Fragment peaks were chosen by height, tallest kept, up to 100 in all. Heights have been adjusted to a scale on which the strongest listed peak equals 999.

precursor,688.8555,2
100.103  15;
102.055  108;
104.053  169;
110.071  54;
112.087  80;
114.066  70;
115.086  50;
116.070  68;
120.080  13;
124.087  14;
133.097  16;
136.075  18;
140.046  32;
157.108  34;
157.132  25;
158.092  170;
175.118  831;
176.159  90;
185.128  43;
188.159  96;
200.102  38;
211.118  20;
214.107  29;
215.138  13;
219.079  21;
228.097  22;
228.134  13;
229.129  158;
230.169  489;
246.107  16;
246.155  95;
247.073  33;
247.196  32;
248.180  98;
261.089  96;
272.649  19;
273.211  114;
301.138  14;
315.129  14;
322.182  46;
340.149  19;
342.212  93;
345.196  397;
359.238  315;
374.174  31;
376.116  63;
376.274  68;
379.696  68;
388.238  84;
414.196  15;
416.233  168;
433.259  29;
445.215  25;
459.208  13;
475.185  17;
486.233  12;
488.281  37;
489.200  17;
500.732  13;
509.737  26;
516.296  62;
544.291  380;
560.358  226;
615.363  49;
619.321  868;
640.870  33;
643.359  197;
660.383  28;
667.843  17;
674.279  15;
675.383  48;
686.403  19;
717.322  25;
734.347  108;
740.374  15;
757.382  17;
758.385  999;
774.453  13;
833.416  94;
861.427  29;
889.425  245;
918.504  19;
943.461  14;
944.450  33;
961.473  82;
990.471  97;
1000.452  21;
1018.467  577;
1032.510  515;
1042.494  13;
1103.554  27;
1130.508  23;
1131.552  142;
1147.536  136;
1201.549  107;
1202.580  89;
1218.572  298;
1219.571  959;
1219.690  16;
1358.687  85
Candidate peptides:
* (tmt)-DAQVDMELAR (confidence 99%)
Modified residues: a TMT 6/10/11-plex tag on the N-terminus; Calculated mass: 1375.6969 Da; Explained intensity: 71%; Backbone bonds with an ion: 9 of 9; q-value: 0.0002; Organism: Nematostella vectensis; Order not fixed by the main ion series: none
Marked peaks: 758.385 = b(5), 619.321 = y(5), 175.118 = y(1), 1018.467 = b(7), 1032.510 = y(9), 230.169 = tag ion, 345.196 = b(1), 544.291 = b(3), 359.238 = y(3), 889.425 = b(6), 643.359 = b(4), 158.092 = y(1)-NH3, 104.053 = imm. M, 416.233 = b(2), 229.129 = y(2)-NH3, 1131.552 = b(8), 734.347 = y(6), 102.055 = imm. E, 990.471 = a(7), 261.089 = internal ME, 246.155 = y(2), 833.416 = y(7), 342.212 = y(3)-NH3, 1202.580 = b(9), 388.238 = a(2), 961.473 = y(8), 112.087 = imm. R-NH3, 376.116 = internal DME, 516.296 = a(3), 615.363 = a(4), 185.128 = internal LA, 200.102 = internal AQ, 488.281 = y(4), 157.108 = y(1)-H2O, 247.073 = internal DM, 944.450 = y(8)-NH3, 374.174 = internal MEL, 861.427 = a(6), 1103.554 = a(8), 157.132 = internal LA-CO, 717.322 = y(6)-NH3, 1000.452 = b(7)-H2O, 219.079 = internal DM-CO, 475.185 = internal VDME, 489.200 = internal DMEL, 740.374 = b(5)-H2O, 414.196 = internal AQVD, 943.461 = y(8)-H2O, 228.134 = internal QV

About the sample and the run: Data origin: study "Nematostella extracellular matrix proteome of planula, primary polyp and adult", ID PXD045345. The sample was taken from Nematostella vectensis. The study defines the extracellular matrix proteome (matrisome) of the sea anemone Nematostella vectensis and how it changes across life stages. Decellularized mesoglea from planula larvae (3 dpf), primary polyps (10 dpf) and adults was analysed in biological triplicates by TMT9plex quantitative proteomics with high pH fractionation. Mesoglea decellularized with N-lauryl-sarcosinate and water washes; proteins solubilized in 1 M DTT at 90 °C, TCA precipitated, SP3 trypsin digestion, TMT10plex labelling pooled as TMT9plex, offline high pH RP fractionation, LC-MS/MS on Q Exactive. Sample details: material: decellularized mesoglea (extracellular matrix). Proteolytic enzyme: trypsin. Spectra from Q Exactive.